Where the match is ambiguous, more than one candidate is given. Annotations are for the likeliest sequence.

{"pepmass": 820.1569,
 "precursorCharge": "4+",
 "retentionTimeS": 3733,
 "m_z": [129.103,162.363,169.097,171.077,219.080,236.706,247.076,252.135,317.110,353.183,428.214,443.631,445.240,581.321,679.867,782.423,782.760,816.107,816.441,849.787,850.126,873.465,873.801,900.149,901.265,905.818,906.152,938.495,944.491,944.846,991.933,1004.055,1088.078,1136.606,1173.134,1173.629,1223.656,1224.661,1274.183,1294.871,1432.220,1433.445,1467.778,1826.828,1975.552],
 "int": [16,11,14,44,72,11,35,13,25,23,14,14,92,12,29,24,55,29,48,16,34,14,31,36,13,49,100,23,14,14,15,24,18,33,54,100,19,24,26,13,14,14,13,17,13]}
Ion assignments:
445.24,y4+
1173.13,y21++
782.42,y21+++
1223.66,y22++ +T
816.11,y22+++
1274.18,y23++ +T
849.79,y23+++
873.47,y24+++ +A
905.82,y25+++ +P
247.08,b2+ +DM
129.10,y1-H2O+
428.21,y4-NH3+
938.50,y17-NH3++
219.08,a2+
317.11,internal SDN
782.76,y21+++ isotope
816.44,y22+++ isotope
850.13,y23+++ isotope
873.80,y24+++ isotope
906.15,y25+++ isotope
1173.63,y21++ isotope
Proposed peptides: {"DMSDNPATTPNQLVLRHC[Carbamidomethyl]IQKGGAEVPSNK": 0.60}
Precursor neutral mass: 3276.598 Da

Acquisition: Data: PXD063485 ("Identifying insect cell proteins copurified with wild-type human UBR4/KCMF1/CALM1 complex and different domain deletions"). In terms of species, the sample is from Trichoplusia ni. Digestion was done with Asp-N. Run on Orbitrap Exploris 480, fragmented with HCD.